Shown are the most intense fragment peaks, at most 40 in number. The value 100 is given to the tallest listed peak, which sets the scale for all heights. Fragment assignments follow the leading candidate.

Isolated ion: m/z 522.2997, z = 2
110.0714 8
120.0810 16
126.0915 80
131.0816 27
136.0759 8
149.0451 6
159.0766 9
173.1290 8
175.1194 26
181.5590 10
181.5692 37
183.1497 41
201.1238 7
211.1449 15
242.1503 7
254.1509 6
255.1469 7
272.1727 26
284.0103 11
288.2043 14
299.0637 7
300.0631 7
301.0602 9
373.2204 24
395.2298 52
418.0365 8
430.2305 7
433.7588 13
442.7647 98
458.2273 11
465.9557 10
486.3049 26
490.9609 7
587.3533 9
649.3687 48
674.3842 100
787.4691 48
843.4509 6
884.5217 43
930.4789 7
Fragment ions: y1 (175.12); y2 (272.17); y3 (373.22); y4 (486.30); y5 (649.37); b3 (395.23); y2-NH3 (255.15); imm. K(ac)-NH3 (126.09); imm. Y (136.08)
Potential peptides: {"[-17.0265]-QLK[+42.0106]YLTPR": "55%", "[-17.0265]-QIK[+42.0106]YITPR": "45%"}
I/L variants: identical fragment masses.
Observed mass: 1042.585 Da

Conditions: organism=Saccharomyces cerevisiae. Sample details: material: cells; medium: medium lacking leucine and uracil. The digestion used trypsin. Spectra from Orbitrap Eclipse, fragmentation method HCD.